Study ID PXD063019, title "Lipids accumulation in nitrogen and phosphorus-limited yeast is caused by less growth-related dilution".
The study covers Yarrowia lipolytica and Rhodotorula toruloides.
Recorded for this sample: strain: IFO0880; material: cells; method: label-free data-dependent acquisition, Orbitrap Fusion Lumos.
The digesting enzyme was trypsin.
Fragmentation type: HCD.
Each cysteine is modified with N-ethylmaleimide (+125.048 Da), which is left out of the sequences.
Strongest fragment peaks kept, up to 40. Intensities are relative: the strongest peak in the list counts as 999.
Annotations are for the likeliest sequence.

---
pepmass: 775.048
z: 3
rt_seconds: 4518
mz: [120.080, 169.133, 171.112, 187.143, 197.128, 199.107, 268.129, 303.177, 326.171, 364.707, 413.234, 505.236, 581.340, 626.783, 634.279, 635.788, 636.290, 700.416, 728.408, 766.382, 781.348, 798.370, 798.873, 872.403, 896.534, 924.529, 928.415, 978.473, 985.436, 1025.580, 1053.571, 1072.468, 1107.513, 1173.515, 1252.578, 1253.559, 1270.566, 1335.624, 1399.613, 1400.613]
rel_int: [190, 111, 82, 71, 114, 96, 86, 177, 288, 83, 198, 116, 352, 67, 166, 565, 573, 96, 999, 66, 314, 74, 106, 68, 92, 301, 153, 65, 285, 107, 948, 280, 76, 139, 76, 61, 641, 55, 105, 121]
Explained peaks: [(303.177, "y_3 +GAR"), (505.236, "y_5 +SD"), (634.279, "y_6 +E"), (781.348, "y_7 +F"), (928.415, "y_8 +F"), (985.436, "y_9 +G"), (1072.468, "y_10 +S"), (1173.515, "y_11 +T"), (1270.566, "y_12 +P"), (635.788, "y_12²⁺"), (1399.613, "y_13 +E"), (798.370, "y_15²⁺ +PV"), (581.340, "b_5"), (728.408, "b_6 +F"), (364.707, "b_6²⁺"), (413.234, "b_7²⁺ +P"), (924.529, "b_8 +V"), (1053.571, "b_9 +E"), (626.783, "y_12-H2O²⁺"), (700.416, "a_6"), (896.534, "a_8"), (1025.580, "a_9"), (169.133, "int. PV-CO"), (171.112, "int. PT-CO"), (197.128, "int. PV"), (199.107, "int. PT"), (326.171, "int. EPV"), (120.080, "imm. F"), (636.290, "y_12²⁺ M+1"), (798.873, "y_15²⁺ M+1"), (1400.613, "y_13 M+1")]
Potential peptides:
  REPVVFPVEPTSGFFESDGAR 0.99
PTMs: none; Calculated monoisotopic mass: 2322.1281 Da; Matched intensity: 93%; Measured neutral mass: 2322.122 Da; Order not fixed by the main ion series: R1-V5, S17-D18, G19-R21